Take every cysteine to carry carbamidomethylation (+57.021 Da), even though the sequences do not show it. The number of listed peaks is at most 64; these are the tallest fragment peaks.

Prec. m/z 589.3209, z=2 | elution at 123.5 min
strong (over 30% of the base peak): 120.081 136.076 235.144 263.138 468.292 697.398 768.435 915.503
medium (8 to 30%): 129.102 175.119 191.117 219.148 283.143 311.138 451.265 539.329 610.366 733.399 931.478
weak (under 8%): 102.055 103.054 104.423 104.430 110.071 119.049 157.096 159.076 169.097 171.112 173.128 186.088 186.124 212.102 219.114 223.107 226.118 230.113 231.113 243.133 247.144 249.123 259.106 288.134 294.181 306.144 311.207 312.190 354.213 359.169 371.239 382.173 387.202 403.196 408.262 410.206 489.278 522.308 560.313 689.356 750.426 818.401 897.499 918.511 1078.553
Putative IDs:
1. VYFASAAPPVR [0.99]
Modifications: none; Theoretical neutral mass: 1176.6291 Da; Share of listed intensity explained: 78%; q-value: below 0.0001; Taxon: Bordetella bronchiseptica; Neutral mass: 1176.627 Da; Residues the ladder does not order: V1-Y2, P9-V10
Marked peaks: 120.081: imm. F | 136.076: imm. Y | 159.076: internal AS | 169.097: internal AP | 175.119: y1 | 191.117: internal FA-28 | 212.102: internal ASA-18 | 219.114: internal FA | 230.113: internal ASA | 235.144: a2 | 263.138: b2 | 283.143: internal YF-28 | 288.134: internal FAS-18 | 294.181: internal PPV | 306.144: internal FAS | 311.138: internal YF | 354.213: y3-17 | 371.239: y3 | 382.173: internal YFA | 410.206: b3 | 451.265: y4-17 | 468.292: y4 | 522.308: y5-17 | 539.329: y5 | 610.366: y6 | 697.398: y7 | 750.426: y8-18 | 768.435: y8 | 897.499: y9-18 | 915.503: y9

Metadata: Sample origin: Bordetella bronchiseptica. The sample: material: cells; medium: Stainer-Scholte medium. Proteins were digested with trypsin. Instrument used: Q Exactive.